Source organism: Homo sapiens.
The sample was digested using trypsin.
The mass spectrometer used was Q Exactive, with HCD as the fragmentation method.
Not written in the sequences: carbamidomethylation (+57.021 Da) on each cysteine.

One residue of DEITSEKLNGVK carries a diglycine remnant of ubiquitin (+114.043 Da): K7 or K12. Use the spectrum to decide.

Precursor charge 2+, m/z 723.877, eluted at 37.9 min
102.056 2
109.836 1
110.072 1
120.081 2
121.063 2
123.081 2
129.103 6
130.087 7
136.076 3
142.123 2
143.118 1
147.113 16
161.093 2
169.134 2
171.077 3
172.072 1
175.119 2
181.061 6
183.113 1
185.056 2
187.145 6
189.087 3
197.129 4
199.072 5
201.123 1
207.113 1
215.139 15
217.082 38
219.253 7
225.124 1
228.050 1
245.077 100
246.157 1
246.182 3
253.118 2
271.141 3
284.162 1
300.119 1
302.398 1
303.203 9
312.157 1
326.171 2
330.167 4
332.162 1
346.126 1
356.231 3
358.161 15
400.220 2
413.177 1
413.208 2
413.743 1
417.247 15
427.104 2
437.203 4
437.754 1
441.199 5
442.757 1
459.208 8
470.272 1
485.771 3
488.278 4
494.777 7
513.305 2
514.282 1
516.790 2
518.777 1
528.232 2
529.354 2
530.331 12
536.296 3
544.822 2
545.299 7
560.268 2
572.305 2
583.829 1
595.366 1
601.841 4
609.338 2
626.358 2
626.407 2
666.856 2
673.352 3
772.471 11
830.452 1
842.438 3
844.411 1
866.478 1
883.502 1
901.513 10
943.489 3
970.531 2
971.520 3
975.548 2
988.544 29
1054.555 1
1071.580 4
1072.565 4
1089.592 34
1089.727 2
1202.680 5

Localization to K7 is in line with y1 at 147.113, y3 at 303.203 and y5 at 530.331; localization to K12 is not. So it is K7: DEITSEK(+114.04)LNGVK.

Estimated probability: 99%
Interpreted peaks: 147.11 (y1), 246.18 (y2), 303.20 (y3), 417.25 (y4), 530.33 (y5), 772.47 (y6), 901.51 (y7), 988.54 (y8), 494.78 (y8(2+)), 1089.59 (y9), 545.30 (y9(2+)), 1202.68 (y10), 601.84 (y10(2+)), 245.08 (b2), 358.16 (b3), 459.21 (b4), 129.10 (y1-H2O), 130.09 (y1-NH3), 400.22 (y4-NH3), 513.31 (y5-NH3), 883.50 (y7-H2O), 970.53 (y8-H2O), 971.52 (y8-NH3), 485.77 (y8-H2O(2+)), 1071.58 (y9-H2O), 1072.57 (y9-NH3), 536.30 (y9-H2O(2+)), 441.20 (b4-H2O), 528.23 (b5-H2O), 217.08 (a2), 330.17 (a3), 161.09 (internal TS-CO), 171.08 (internal TS-H2O), 172.07 (internal NG), 187.15 (internal IT-CO), 189.09 (internal TS), 197.13 (internal IT-H2O), 215.14 (internal IT), 271.14 (internal NGV), 356.23 (internal K(+114.04)L), 470.27 (internal K(+114.04)LN), 560.27 (internal TSEK(+114.04)), 572.31 (internal SEK(+114.04)L), 102.06 (imm E)